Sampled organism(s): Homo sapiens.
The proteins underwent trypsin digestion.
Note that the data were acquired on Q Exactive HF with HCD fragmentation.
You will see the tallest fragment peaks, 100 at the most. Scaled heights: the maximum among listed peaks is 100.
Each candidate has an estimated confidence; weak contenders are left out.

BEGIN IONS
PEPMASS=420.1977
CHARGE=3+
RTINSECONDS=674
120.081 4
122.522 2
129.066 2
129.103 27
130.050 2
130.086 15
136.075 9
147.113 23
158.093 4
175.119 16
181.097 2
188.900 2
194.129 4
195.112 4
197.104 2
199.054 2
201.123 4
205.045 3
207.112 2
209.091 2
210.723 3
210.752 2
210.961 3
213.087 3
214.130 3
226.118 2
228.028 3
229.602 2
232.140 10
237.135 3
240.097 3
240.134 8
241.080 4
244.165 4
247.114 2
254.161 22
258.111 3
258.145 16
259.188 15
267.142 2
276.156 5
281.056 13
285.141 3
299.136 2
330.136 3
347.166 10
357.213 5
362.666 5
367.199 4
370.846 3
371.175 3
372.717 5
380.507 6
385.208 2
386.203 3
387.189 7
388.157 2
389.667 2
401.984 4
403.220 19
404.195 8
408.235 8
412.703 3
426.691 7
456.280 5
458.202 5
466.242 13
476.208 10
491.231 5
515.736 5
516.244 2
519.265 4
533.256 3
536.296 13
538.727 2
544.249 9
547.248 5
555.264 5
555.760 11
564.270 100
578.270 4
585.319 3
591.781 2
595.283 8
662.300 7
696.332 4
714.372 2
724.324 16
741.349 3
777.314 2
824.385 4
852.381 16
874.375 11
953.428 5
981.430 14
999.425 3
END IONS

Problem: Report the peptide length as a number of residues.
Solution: 10 residues.

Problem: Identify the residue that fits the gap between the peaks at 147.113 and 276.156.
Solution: The spacing comes out at 129.043. That corresponds to glutamate (E), residue mass 129.043.

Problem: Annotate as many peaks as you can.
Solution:
ion	m/z
y1-H2O	129.103
y1-NH3	130.086
y1	147.113
y2-H2O	258.145
y2	276.156
b3	385.208
y3-H2O	386.203
y3-NH3	387.189
internal PRPD	466.242
y8²⁺	515.736
y4	533.256
y9-H2O²⁺	555.264
y9-NH3²⁺	555.760
y9²⁺	564.270
internal PRPDE	595.283
y5	662.300
internal PRPDEE	724.324
y7	874.375

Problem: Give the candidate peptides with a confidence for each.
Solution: MPRPDEEQEK
Probability: 99%
Other possibilities: none

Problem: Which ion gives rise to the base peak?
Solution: At m/z 564.270 the ion is y9²⁺, which denotes the last 9 residues (PRPDEEQEK), charge 2+.

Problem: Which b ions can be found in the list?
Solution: b3.

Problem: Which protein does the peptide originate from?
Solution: G-patch domain and KOW motifs-containing protein (GPKOW, Q92917), residues 223 to 232.